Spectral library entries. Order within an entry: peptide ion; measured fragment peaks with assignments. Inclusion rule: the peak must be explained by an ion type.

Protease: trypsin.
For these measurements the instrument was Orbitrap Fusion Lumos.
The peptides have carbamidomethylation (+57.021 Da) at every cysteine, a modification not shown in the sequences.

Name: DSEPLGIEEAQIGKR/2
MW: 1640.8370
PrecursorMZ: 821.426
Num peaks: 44
102.055 9 immonium E
143.118 1 internal-LG-CO
171.112 1 internal-LG
175.071 5 a2
175.119 12 y1
183.149 23 internal-PL-CO
185.056 6 b2-H2O
200.103 1 internal-AQ
203.066 6 b2
209.091 1 internal-EP-H2O
211.144 11 internal-PL
227.102 7 internal-EP
268.165 17 internal-PLG
303.214 2 y2
314.098 14 b3-H2O
332.108 3 b3
343.208 2 y3-NH3
360.235 10 y3
381.247 5 internal-PLGI
411.149 4 b4-H2O
429.160 4 b4
456.291 2 y4-NH3
473.318 6 y4
510.292 2 internal-PLGIE
571.272 1 a6
581.255 3 b6-H2O
599.261 5 b6
601.379 6 y5
607.354 4 y11^2
639.338 1 internal-PLGIEE
655.381 1 y6-NH3
672.415 17 y6
694.346 2 b7-H2O
712.357 2 b7
801.455 26 y7
912.487 10 y8-H2O
930.498 72 y8
1043.586 23 y9
1082.597 2 y10-H2O
1083.583 3 y10-NH3
1100.603 100 y10
1213.689 20 y11
1292.729 2 y12-H2O
1310.740 99 y12
ID confidence: 0.99